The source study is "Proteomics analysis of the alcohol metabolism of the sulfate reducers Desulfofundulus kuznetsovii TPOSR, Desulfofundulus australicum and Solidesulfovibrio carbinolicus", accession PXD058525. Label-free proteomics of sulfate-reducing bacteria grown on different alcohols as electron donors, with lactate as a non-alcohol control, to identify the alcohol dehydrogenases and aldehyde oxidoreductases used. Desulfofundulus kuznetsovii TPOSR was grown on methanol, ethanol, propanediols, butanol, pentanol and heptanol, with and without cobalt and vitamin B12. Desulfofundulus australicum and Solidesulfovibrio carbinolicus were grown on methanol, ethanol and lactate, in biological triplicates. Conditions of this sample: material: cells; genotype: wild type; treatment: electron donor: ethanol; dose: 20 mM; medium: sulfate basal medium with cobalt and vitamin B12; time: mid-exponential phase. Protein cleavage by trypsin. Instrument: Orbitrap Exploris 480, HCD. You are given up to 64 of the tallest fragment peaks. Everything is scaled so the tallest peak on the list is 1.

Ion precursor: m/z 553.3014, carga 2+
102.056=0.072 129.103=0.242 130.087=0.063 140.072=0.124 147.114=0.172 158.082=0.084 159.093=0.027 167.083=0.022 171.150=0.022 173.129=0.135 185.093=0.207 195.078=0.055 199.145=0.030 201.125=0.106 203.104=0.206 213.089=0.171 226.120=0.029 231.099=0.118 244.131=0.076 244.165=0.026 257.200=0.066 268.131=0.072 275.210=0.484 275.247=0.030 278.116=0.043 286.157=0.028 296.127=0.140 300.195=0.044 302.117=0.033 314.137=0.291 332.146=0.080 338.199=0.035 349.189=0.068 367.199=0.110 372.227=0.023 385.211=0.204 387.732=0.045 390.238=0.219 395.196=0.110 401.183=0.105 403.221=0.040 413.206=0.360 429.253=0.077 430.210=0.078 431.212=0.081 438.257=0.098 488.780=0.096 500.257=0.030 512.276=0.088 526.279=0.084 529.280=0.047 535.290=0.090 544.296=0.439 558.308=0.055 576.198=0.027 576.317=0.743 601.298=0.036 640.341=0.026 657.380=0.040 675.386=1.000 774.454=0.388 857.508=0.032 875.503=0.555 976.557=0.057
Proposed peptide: ETTVVWDKK (near certain, 99%)
Molecular formula: C50H80N12O16
Backbone bonds with an ion: 8 of 8
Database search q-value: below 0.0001
From protein: Glycerol kinase (glpK, A0A4P6I2I3)
Residues the ladder does not order: none
Interpreted peaks: 147.114 (y1), 275.210 (y2), 390.238 (y3), 576.317 (y4), 675.386 (y5), 338.199 (y5^2+), 774.454 (y6), 387.732 (y6^2+), 875.503 (y7), 438.257 (y7^2+), 976.557 (y8), 488.780 (y8^2+), 231.099 (b2), 332.146 (b3), 431.212 (b4), 129.103 (y1-H2O), 130.087 (y1-NH3), 257.200 (y2-H2O), 372.227 (y3-H2O), 558.308 (y4-H2O), 657.380 (y5-H2O), 429.253 (y7-H2O^2+), 213.089 (b2-H2O), 314.137 (b3-H2O), 413.206 (b4-H2O), 512.276 (b5-H2O), 102.056 (a1), 203.104 (a2), 403.221 (a4), 544.296 (prec-H2O^2+), 171.150 (int. VV-CO), 173.129 (int. TV-CO), 199.145 (int. VV), 201.125 (int. TV), 244.131 (int. DK), 286.157 (int. VW), 300.195 (int. TVV), 302.117 (int. WD), 401.183 (int. VWD), 430.210 (int. WDK), 500.257 (int. VVWD), 529.280 (int. VWDK), 159.093 (imm(W))